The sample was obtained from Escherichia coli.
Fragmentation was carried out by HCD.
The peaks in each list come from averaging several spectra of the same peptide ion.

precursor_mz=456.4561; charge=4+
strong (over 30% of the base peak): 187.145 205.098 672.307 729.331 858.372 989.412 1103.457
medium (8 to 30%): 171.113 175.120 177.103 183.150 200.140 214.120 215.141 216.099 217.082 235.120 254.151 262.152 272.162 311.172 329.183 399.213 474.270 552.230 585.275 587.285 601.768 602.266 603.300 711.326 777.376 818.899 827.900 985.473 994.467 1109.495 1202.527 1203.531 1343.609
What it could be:
#1 FGEGTIVNM(+15.99)EGSGEHSR [99%]
Monoisotopic mass: 1821.7952 Da; Intensity explained: 55%; Protein: DNA helicase II (uvrD, P03018); Protein positions: 681-697; Order taken from the database: F1-G2, E3-M9, G13-E14
Marked peaks:
175.120: y1
177.103: a2
187.145: internal TI-28
205.098: b2
214.120: internal VN
215.141: internal TI
254.151: internal GTI-18
262.152: y2
272.162: internal GTI
399.213: y3
585.275: y5
587.285: b6-18
672.307: y6
711.326: y7-18
729.331: y7
858.372: y8